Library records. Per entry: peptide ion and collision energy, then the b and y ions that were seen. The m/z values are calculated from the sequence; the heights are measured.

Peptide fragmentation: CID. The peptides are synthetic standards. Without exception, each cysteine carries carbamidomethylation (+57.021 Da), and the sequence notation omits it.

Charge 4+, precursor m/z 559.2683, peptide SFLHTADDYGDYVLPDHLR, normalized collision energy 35
(175.119 10) <y1>
(213.135 30) <y3(2+)>
(235.108 110) <b2>
(243.129 20) <b4(2+)>
(250.813 80) <y6(3+)>
(288.203 20) <y2>
(319.174 200) <y5(2+)>
(329.171 20) <b6(2+)>
(338.191 40) <y8(3+)>
(348.192 10) <b3>
(375.716 170) <y6(2+)>
(376.533 70) <y9(3+)>
(386.685 50) <b7(2+)>
(395.540 40) <y10(3+)>
(425.262 210) <y3>
(444.198 140) <b8(2+)>
(449.895 200) <y11(3+)>
(485.251 50) <b4>
(488.237 50) <y12(3+)>
(506.782 400) <y8(2+)>
(525.730 330) <b9(2+)>
(526.579 80) <y13(3+)>
(540.289 160) <y4>
(550.258 290) <y14(3+)>
(554.241 10) <b10(2+)>
(583.941 40) <y15(3+)>
(586.298 30) <b5>
(592.807 689) <y10(2+)>
(611.754 110) <b11(2+)>
(629.627 40) <y16(3+)>
(637.342 360) <y5>
(649.623 30) <b17(3+)>
(657.336 40) <b6>
(667.322 999) <y17(3+)>
(674.338 230) <y11(2+)>
(687.318 10) <b18(3+)>
(693.286 120) <b12(2+)>
(716.345 100) <y18(3+)>
(731.852 160) <y12(2+)>
(742.820 100) <b13(2+)>
(750.426 90) <y6>
(772.362 50) <b7>
(789.365 150) <y13(2+)>
(799.362 20) <b14(2+)>
(849.494 30) <y7>
(875.408 40) <y15(2+)>
(887.389 190) <b8>
(1050.453 30) <b9>
(1222.501 20) <b11>

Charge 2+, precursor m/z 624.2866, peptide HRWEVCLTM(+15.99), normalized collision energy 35
(267.101 457) <y2>
(294.167 213) <b2>
(354.682 11) <b5(2+)>
(380.185 117) <y3>
(434.698 244) <b6(2+)>
(480.247 74) <b3>
(491.240 478) <b7(2+)>
(540.216 574) <y4>
(541.764 999) <b8(2+)>
(555.757 21) <y8(2+)>
(609.289 446) <b4>
(639.284 128) <y5>
(708.358 829) <b5>
(768.327 32) <y6>
(868.388 191) <b6>
(954.406 234) <y7>
(981.472 670) <b7>
(1082.520 425) <b8>
(1110.507 42) <y8>

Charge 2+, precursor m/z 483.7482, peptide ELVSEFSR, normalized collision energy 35
(175.119 80) <y1>
(243.134 120) <b2>
(262.151 300) <y2>
(313.151 30) <y5(2+)>
(342.202 70) <b3>
(362.685 330) <y6(2+)>
(409.219 729) <y3>
(419.227 10) <y7(2+)>
(429.234 20) <b4>
(538.262 290) <y4>
(558.277 20) <b5>
(625.294 999) <y5>
(724.362 250) <y6>
(792.377 20) <b7>

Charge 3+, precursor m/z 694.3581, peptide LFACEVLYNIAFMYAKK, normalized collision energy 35
(261.160 50) <b2>
(332.197 10) <b3>
(486.273 10) <y8(2+)>
(492.228 10) <b4>
(543.294 10) <y9(2+)>
(621.270 10) <b5>
(624.826 30) <y10(2+)>
(640.349 10) <y5>
(681.368 40) <y11(2+)>
(730.902 40) <y12(2+)>
(787.417 10) <y6>
(795.423 110) <y13(2+)>
(833.423 10) <b7>
(858.454 20) <y7>
(875.439 190) <y14(2+)>
(910.957 999) <y15(2+)>
(984.492 100) <y16(2+)>

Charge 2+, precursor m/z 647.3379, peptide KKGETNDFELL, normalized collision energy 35
(245.186 80) <y2>
(257.197 30) <b2>
(387.193 20) <b7(2+)>
(443.261 50) <b4>
(460.727 30) <b8(2+)>
(521.297 40) <y4>
(525.249 230) <b9(2+)>
(544.309 30) <b5>
(581.791 999) <b10(2+)>
(583.290 50) <y10(2+)>
(658.352 30) <b6>
(773.379 230) <b7>
(851.415 10) <y7>
(920.447 80) <b8>
(1037.479 110) <y9>
(1049.490 270) <b9>
(1162.574 30) <b10>
(1165.573 140) <y10>

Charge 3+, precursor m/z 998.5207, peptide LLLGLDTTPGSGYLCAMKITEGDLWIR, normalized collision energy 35
(397.281 30) <b4>
(510.365 30) <b5>
(587.366 40) <y4>
(615.846 20) <y10(2+)>
(625.392 30) <b6>
(726.440 30) <b7>
(759.415 30) <y6>
(796.900 10) <y13(2+)>
(827.487 60) <b8>
(888.457 10) <y7>
(924.540 50) <b9>
(963.484 30) <y16(2+)>
(981.562 20) <b10>
(989.505 30) <y8>
(1035.511 30) <y18(2+)>
(1084.037 999) <y19(2+)>
(1102.589 20) <y9>
(1125.615 10) <b12>
(1134.561 230) <y20(2+)>
(1185.085 290) <y21(2+)>
(1242.599 480) <y22(2+)>
(1299.141 100) <y23(2+)>
(1327.651 250) <y24(2+)>
(1384.193 30) <y25(2+)>

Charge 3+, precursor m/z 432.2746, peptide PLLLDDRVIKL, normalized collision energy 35
(132.102 10) <y1>
(211.144 100) <b2>
(260.197 20) <y2>
(314.729 60) <y5(2+)>
(324.228 40) <b3>
(372.242 999) <y6(2+)>
(373.281 60) <y3>
(412.237 30) <b7(2+)>
(461.771 30) <b8(2+)>
(486.298 110) <y8(2+)>
(518.313 20) <b9(2+)>
(542.840 420) <y9(2+)>
(552.339 330) <b5>
(582.361 40) <b10(2+)>
(599.382 210) <y10(2+)>
(1035.620 10) <b9>

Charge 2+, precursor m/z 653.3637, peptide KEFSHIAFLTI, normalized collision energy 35
(233.150 120) <y2>
(346.234 30) <y3>
(405.213 10) <b3>
(407.216 10) <b7(2+)>
(480.751 110) <b8(2+)>
(492.245 20) <b4>
(493.302 30) <y4>
(537.293 519) <b9(2+)>
(564.339 40) <y5>
(587.816 999) <b10(2+)>
(629.304 60) <b5>
(677.423 10) <y6>
(742.388 180) <b6>
(813.425 160) <b7>
(814.482 70) <y7>
(901.514 20) <y8>
(960.494 200) <b8>
(1048.583 20) <y9>
(1073.578 310) <b9>
(1174.625 10) <b10>
(1177.625 40) <y10>

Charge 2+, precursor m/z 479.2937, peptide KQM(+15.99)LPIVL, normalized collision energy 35
(231.170 110) <y2>
(364.212 50) <b6(2+)>
(404.196 30) <b3>
(413.746 999) <b7(2+)>
(441.307 140) <y4>
(517.280 120) <b4>
(554.391 20) <y5>
(727.417 350) <b6>
(826.486 360) <b7>
(829.485 10) <y7>

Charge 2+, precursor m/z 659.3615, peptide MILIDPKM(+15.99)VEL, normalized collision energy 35
(245.132 240) <b2>
(261.145 50) <y2>
(358.216 490) <b3>
(360.213 40) <y3>
(471.300 370) <b4>
(479.759 50) <b8(2+)>
(480.757 30) <y8(2+)>
(507.248 20) <y4>
(529.293 240) <b9(2+)>
(537.299 549) <y9(2+)>
(586.327 420) <b5>
(593.841 999) <y10(2+)>
(635.343 60) <y5>
(683.380 10) <b6>
(732.396 719) <y6>
(811.475 40) <b7>
(847.423 879) <y7>
(958.510 90) <b8>
(960.507 440) <y8>
(1057.578 360) <b9>
(1073.591 450) <y9>
(1186.621 120) <b10>

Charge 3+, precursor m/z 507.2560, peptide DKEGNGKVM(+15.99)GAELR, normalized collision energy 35
(175.119 32) <y1>
(209.126 95) <y3(2+)>
(244.129 116) <b2>
(288.203 536) <y2>
(346.673 42) <y6(2+)>
(373.172 168) <b3>
(396.208 95) <y7(2+)>
(414.714 42) <b8(2+)>
(417.246 32) <y3>
(430.193 21) <b4>
(460.255 32) <y8(2+)>
(488.283 221) <y4>
(544.236 32) <b5>
(545.304 284) <y5>
(552.261 21) <b11(2+)>
(574.298 778) <y11(2+)>
(601.258 11) <b6>
(616.782 242) <b12(2+)>
(638.819 999) <y12(2+)>
(673.324 32) <b13(2+)>
(692.340 137) <y6>
(729.353 63) <b7>
(791.408 95) <y7>
(828.421 11) <b8>